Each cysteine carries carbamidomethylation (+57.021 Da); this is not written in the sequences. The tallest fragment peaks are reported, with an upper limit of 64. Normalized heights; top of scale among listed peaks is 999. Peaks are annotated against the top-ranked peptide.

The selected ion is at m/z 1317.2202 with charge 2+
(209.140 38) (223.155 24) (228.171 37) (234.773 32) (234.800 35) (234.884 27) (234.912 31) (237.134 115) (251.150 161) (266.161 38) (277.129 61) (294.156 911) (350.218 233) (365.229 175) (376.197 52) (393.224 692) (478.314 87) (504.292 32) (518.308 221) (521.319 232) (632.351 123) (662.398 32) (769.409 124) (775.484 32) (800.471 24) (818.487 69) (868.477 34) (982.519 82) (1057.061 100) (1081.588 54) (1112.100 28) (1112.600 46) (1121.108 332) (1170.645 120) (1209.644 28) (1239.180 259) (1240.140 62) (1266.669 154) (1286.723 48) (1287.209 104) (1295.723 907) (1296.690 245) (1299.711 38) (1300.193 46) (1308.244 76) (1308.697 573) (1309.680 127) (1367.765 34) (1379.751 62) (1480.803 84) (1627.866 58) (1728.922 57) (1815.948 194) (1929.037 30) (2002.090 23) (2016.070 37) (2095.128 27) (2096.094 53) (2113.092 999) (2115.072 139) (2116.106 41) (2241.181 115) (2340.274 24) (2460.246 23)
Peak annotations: y4 518.308, y5 632.351, y6 769.409, y7 868.477, y8 982.519, y9 1081.588, y10 1209.644, y11 1266.669, y12 1379.751, y13 1480.803, y14 1627.866, y15 1728.922, y16 1815.948, y17 1929.037, y18 2016.070, y19^2 1057.061, y20^2 1121.108, y21 2340.274, y21^2 1170.645, y22^2 1239.180, b2 294.156, b3 393.224, b4 521.319, b7 818.487, b12 1367.765, b18 2002.090, y19-NH3 2096.094, y20-H2O^2 1112.100, y20-NH3^2 1112.600, b4-NH3 504.292, b7-H2O 800.471, a2 266.161, a3 365.229, prec-NH3^2 1308.697, internal-HV-CO 209.140, internal-VK 228.171, internal-HV 237.134
First choice: [Carbamyl]-LHVKPSISTFTLGQVNVHNPFVR
Chance of being right: 90%
Chemical formula: C120H189N35O32 | Calculated mass: 2632.4238 Da | Mass error: +0.8 ppm | Bonds covered: 19 of 22 | Organism: Nematostella vectensis | Observed mass: 2632.426 Da

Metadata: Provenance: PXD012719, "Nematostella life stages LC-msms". The sample analysed here came from Nematostella vectensis. The study compares proteomes, especially toxin abundances, across life stages of the sea anemone Nematostella vectensis. Unfertilized eggs (4 replicates) were re-run separately from other stages to avoid carry-over of abundant adult toxins, and one adult female sample was re-run for comparability with the earlier dataset. The digesting enzyme was trypsin. MS/MS on Q Exactive, fragmentation by HCD.